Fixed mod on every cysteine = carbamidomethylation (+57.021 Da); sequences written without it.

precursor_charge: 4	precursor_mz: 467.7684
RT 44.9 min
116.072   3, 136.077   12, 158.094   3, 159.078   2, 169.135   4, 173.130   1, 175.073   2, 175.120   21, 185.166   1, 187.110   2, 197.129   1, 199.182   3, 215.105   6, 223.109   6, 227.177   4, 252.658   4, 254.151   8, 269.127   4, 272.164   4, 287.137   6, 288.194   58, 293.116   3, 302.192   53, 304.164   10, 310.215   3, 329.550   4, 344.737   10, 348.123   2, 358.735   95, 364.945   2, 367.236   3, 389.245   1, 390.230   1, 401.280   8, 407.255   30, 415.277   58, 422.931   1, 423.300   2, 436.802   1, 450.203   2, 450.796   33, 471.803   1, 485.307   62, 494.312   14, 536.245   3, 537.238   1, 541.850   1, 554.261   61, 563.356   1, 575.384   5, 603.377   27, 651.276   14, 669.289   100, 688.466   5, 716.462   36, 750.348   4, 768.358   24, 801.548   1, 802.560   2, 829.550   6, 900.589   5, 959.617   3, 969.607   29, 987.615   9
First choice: RLHPVILASIVDSYER (prob. 99%)
Modifications: none | Elemental formula: C84H138N24O24 | Matched intensity: 88% | Protein: Eukaryotic translation initiation factor 3 subunit F (EIF3F, O00303) | Position in protein: 93-108 | Stretches of unproven order: R1-H3, S13-Y14
Assignments:
* 136.08 = Y immonium
* 158.09 = y1-NH3
* 159.08 = int(AS)
* 169.14 = int(PV-CO)
* 175.12 = y1
* 187.11 = int(VD-CO)
* 197.13 = int(PV)
* 199.18 = int(IL-CO)
* 215.11 = int(VD)
* 227.18 = int(IL)
* 252.66 = b4 2+
* 254.15 = int(LAS-H2O)
* 272.16 = int(LAS)
* 287.14 = y2-NH3
* 293.12 = int(YE)
* 302.19 = b5 2+
* 304.16 = y2
* 310.22 = int(PVI)
* 358.74 = b6 2+
* 389.25 = b3-H2O
* 390.23 = b3-NH3
* 407.26 = b3
* 415.28 = b7 2+
* 423.30 = int(PVIL)
* 450.20 = y3-NH3
* 450.80 = b8 2+
* 485.31 = b9-H2O 2+
* 494.31 = b9 2+
* 536.25 = y4-H2O
* 537.24 = y4-NH3
* 541.85 = b10-H2O 2+
* 554.26 = y4
* 575.38 = a5
* 603.38 = b5
* 651.28 = y5-H2O
* 669.29 = y5
* 688.47 = a6
* 716.46 = b6
* 750.35 = y6-H2O
* 768.36 = y6
* 801.55 = a7
* 829.55 = b7
* 900.59 = b8
* 959.62 = a9
* 969.61 = b9-H2O
* 987.62 = b9

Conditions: Sample species: Homo sapiens. Precursors were fragmented using HCD.